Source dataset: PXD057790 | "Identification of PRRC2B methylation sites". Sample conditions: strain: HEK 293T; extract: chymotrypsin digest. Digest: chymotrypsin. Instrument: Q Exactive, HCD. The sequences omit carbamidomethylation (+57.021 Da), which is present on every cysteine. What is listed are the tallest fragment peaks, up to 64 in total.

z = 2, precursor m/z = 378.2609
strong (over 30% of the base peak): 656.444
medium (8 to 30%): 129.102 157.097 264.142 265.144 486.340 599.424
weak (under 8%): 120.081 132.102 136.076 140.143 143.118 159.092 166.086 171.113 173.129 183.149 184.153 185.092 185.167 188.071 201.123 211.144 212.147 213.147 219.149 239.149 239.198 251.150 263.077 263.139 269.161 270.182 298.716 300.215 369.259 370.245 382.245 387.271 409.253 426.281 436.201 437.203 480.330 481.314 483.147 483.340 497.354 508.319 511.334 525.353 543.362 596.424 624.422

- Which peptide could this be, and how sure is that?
  VGLVRVL, high

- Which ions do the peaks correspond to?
  129.10 [a2], 132.10 [y1], 143.12 [internal-GL-28], 157.10 [b2], 171.11 [internal-GL], 270.18 [b3], 300.22 [y5(2+)], 369.26 [p-18(2+)], 370.25 [y3-17], 387.27 [y3], 426.28 [internal-GLVR], 486.34 [y4], 497.35 [a5], 508.32 [b5-17], 525.35 [b5], 596.42 [a6], 599.42 [y5], 624.42 [b6], 656.44 [y6]

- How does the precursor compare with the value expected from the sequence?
  Compared with the calculated m/z (378.2605), the error amounts to +1.0 ppm.

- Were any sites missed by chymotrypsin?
  Number missed: 1, directly after L3.

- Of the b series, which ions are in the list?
  b2, b3, b5 and b6.